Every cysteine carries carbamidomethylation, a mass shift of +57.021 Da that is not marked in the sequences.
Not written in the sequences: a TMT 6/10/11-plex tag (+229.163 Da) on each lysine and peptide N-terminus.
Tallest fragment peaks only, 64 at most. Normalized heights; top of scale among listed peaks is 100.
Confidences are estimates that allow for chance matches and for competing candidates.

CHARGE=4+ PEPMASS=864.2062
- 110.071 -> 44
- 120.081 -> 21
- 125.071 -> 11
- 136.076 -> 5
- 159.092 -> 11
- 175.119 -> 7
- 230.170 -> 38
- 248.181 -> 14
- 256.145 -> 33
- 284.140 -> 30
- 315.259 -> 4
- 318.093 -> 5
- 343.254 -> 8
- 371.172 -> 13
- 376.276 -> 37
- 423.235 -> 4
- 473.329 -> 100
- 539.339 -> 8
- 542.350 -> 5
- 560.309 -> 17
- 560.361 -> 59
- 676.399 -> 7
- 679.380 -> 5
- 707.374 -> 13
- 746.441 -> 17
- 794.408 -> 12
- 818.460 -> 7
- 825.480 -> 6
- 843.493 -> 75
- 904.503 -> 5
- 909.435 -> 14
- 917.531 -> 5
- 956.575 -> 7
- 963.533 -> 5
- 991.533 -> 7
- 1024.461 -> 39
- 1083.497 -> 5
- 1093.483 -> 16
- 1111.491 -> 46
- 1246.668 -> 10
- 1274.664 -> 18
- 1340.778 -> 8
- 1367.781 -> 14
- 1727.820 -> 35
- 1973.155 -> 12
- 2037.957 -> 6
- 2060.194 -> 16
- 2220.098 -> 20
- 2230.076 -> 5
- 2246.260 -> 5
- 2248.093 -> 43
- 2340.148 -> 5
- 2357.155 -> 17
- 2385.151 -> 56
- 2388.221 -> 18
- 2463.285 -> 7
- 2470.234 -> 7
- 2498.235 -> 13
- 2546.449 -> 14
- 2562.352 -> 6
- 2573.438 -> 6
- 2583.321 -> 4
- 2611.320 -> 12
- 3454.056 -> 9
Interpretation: LGCFSDDSPWSGITERPLHILPWSPK
Certainty: high
Other candidates: none in contention
Modifications: only the fixed ones
Chemical formula: C153[13C]8H243N37[15N]2O43S
Calculated mass: 3452.7957 Da
Error: +0.0 ppm
Explained intensity: 79%
Backbone bonds with an ion: 19 of 25
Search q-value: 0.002
Measured neutral mass: 3452.796 Da
Residues whose order the peaks leave open: G2-C3, G12-R16, P17-L18
Ion assignments: 376.276 (y1 +K), 473.329 (y2 +P), 560.361 (y3 +S), 746.441 (y4 +W), 843.493 (y5 +P), 956.575 (y6 +L), 1973.155 (y15), 2060.194 (y16 +S), 2246.260 (y17 +W), 343.254 (b1 +L), 560.309 (b3 +GC), 707.374 (b4 +F), 794.408 (b5 +S), 909.435 (b6 +D), 1024.461 (b7 +D), 1111.491 (b8 +S), 2037.957 (b16), 2248.093 (b18 +PL), 2385.151 (b19 +H), 2498.235 (b20 +I), 2611.320 (b21 +L), 542.350 (y3-H2O), 825.480 (y5-H2O), 1093.483 (b8-H2O), 2230.076 (b18-H2O), 315.259 (a1), 679.380 (a4), 1083.497 (a8), 2220.098 (a18), 2357.155 (a19), 2470.234 (a20), 2583.321 (a21), 256.145 (internal PW-CO), 284.140 (internal PW), 318.093 (internal SDD), 371.172 (internal SPW), 110.071 (immonium H), 120.081 (immonium F), 159.092 (immonium W), 230.170 (whole tag)

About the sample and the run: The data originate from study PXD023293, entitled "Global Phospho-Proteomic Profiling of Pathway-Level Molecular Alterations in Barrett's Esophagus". Species sampled: Homo sapiens. Recorded for this sample: material: esophageal biopsy; multiplexed: Barrett's esophagus, paired adjacent normal and non-Barrett's control biopsies. Digested with trypsin. The mass spectrometer used for acquisition was Q Exactive HF-X. Fragments with a clear isotope pattern were recalculated as singly charged ions.